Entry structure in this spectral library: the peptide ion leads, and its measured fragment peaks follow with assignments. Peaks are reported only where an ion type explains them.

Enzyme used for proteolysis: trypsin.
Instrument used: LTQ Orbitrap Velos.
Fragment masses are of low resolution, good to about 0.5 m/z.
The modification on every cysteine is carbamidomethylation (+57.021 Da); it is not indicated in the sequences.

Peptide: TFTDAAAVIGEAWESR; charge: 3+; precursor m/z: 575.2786
[262.11,389] y(2)
[389.18,180] b(8)++ or y(6)++
[391.19,369] y(3)
[417.50,147] y(7)++
[445.66,508] b(9)++
[474.28,514] y(8)++ or b(10)++
[559.34,303] y(10)++
[589.23,145] b(6)-H2O
[607.22,307] b(6)
[648.38,287] y(5)
[667.42,258] b(13)++
[678.24,351] b(7)
[731.90,308] b(14)++
[738.44,411] y(14)++
[775.47,288] b(15)++
[777.26,999] y(6)
[778.32,166] y(6) 13C
[834.31,729] y(7)
[890.37,273] b(9)
[947.45,169] y(8) or b(10)
Match probability: 99%

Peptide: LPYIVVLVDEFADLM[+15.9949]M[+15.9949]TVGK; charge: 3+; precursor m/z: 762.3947
[404.32,210] y(4)
[586.38,280] b(5)
[645.04,377] b(11)++
[685.51,299] b(6)
[698.36,858] y(6)
[735.50,271] y(13)-H2O++
[744.47,381] y(13)++
[798.46,235] b(7)
[811.41,206] y(7)
[897.43,697] b(8)
[926.37,610] y(8)
[927.46,284] y(8) 13C
[992.26,254] b(17)++
[997.25,473] y(9)
[998.35,204] y(9) 13C
[1032.71,999] b(18)-H2O++
[1061.11,263] b(19)-H2O++
[1086.54,217] y(19)++
[1141.73,699] b(10)
[1142.56,449] b(10) 13C
[1288.62,290] b(11)
[1359.88,303] b(12)
Match probability: 99%

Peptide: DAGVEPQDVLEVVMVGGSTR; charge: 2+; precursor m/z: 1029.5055
[472.25,213] b(5)
[477.29,903] y(5)
[478.32,193] y(5) 13C
[576.39,330] y(6)
[707.41,999] y(7)
[708.39,374] y(7) 13C
[794.13,491] y(15)++
[806.49,649] y(8)
[807.46,254] y(8) 13C
[858.69,173] y(16)++
[905.52,297] y(9)
[906.60,143] y(9) 13C
[911.47,250] b(9)
[912.45,143] b(9) 13C
[936.71,108] y(18)++
[1016.54,85] y(10)-H2O
[1034.52,173] y(10)
[1035.60,106] y(10) 13C
[1147.64,415] y(11)
[1148.70,232] y(11) 13C
[1153.53,210] b(11)
[1154.62,121] b(11) 13C
[1234.58,78] b(12)-H2O
[1246.77,109] y(12)
[1247.70,84] y(12) 13C
[1252.62,334] b(12)
[1253.62,220] b(12) 13C
[1333.71,86] b(13)-H2O
[1351.61,453] b(13)
[1352.75,340] b(13) 13C
[1361.79,81] y(13)
[1482.67,172] b(14)
[1483.75,107] b(14) 13C
[1581.77,458] b(15)
[1582.80,345] b(15) 13C
[1586.90,731] y(15)
[1587.83,551] y(15) 13C
[1715.86,152] y(16)
[1716.91,147] y(16) 13C
Match probability: 99%

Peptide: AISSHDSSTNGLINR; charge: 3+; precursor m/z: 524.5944
[185.11,99] b(2)
[289.17,158] y(2)
[402.25,961] y(3)
[403.27,245] y(3) 13C
[437.89,105] y(8)++
[515.53,999] y(4)
[572.38,347] y(5)
[573.36,114] y(5) 13C
[577.00,467] b(12)-H2O++
[585.97,470] b(12)++
[694.53,807] y(13)++
[785.33,113] b(8)
Match probability: 99%

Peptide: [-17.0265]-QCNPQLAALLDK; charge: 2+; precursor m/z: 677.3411
[375.21,443] y(3)
[488.33,543] y(4)
[559.36,746] y(5)
[611.30,360] b(5)
[630.40,999] y(6)
[631.49,254] y(6) 13C
[724.30,839] b(6)
[743.51,325] y(7)
[795.34,700] b(7)
[853.51,206] y(8)-H2O
[866.38,582] b(8)
[867.47,314] b(8) 13C
[968.55,497] y(9)
[1092.54,268] b(10)
Match probability: 99%